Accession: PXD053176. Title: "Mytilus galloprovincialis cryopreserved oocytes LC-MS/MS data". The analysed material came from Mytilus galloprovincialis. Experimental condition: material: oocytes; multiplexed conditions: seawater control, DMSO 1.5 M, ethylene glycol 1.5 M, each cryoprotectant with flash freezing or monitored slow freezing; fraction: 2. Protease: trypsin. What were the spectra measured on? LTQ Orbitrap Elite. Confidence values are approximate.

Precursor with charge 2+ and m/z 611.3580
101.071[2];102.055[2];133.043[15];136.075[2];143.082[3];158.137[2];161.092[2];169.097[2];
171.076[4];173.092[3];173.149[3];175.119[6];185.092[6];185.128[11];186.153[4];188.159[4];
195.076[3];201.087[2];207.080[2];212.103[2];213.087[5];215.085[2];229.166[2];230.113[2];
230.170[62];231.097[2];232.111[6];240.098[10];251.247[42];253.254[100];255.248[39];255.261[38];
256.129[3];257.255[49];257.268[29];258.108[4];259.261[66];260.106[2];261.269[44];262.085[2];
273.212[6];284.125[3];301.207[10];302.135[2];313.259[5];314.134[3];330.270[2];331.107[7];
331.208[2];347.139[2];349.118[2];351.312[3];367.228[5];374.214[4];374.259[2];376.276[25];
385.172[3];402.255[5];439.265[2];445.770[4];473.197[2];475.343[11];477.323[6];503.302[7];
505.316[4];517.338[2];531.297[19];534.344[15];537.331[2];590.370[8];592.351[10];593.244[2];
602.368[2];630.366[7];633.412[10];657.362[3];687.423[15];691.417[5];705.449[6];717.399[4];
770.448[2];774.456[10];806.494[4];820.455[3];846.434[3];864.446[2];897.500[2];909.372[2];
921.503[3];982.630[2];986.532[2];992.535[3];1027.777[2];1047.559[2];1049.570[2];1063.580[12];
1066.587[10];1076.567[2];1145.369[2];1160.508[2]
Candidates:
  [TMT6plex]-ATEVSEK[TMT6plex] (prob. 0.90)
PTMs: a TMT 6/10/11-plex tag on the N-terminus and a TMT 6/10/11-plex tag on K7
Calculated monoisotopic mass: 1220.7018 Da
Backbone bonds with an ion: 6 of 6
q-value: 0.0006
Organism: Mytilus galloprovincialis
Measured neutral mass: 1220.701 Da
Fragment matches: y1 376.28; y2 505.32; y3 592.35; y4 691.42; y5 820.46; y6 921.50; b1 301.21; b2 402.26; b3 531.30; b4 630.37; b5 717.40; b6 846.43; a1 273.21; a2 374.26; a3 503.30; a4 602.37; immonium E 102.06; whole tag 230.17